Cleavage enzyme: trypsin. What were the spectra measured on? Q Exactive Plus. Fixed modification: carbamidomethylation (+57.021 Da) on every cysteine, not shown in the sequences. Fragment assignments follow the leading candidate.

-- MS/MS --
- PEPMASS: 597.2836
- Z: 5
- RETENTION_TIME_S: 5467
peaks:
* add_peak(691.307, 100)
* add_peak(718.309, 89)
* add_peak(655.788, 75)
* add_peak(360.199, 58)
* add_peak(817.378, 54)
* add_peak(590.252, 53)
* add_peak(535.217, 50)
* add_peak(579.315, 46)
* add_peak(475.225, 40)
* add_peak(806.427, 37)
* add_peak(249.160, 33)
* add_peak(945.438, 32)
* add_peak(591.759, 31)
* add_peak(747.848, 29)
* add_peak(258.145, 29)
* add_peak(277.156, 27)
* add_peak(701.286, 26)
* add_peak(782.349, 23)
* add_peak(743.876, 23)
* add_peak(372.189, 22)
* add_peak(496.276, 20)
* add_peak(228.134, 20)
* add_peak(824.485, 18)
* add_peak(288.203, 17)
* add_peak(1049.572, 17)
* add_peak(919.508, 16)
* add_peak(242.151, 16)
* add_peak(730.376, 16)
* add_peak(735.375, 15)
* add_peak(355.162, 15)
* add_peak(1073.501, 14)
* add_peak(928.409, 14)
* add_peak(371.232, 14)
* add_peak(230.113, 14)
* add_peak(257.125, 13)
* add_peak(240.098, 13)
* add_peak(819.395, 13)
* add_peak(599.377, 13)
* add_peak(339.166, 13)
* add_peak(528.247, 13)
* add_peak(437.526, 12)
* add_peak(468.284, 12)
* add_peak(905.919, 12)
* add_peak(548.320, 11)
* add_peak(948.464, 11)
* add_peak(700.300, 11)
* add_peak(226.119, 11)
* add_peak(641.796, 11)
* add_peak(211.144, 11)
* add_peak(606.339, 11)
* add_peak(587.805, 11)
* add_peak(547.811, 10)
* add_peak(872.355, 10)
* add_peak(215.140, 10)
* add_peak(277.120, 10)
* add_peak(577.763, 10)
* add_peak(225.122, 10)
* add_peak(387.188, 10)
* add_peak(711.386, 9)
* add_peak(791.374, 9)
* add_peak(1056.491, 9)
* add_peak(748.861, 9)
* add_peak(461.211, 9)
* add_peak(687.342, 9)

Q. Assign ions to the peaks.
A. y3 = 360.199; y4 = 475.225; y5 = 590.252; y6 = 718.309; y7 = 817.378; y8 = 945.438; y9 = 1073.501; b8(2+) = 535.217; b9(2+) = 591.759; b10(2+) = 655.788; b10(3+) = 437.526; b11(2+) = 691.307; b11(3+) = 461.211; b12(2+) = 747.848; b15(2+) = 905.919; y6-H2O = 700.300; y6-NH3 = 701.286; y8-NH3 = 928.409; y9-H2O(2+) = 528.247; QV internal = 228.134; TQ internal = 230.113; IQ internal = 242.151; QQ internal = 257.125

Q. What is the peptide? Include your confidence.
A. RHCAYEHDIQALSTQVQQVQDDGQR [0.99]

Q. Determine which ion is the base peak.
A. The ion b11(2+) gives the peak at m/z 691.307; it corresponds to the first 11 residues (RHCAYEHDIQA), charge 2+.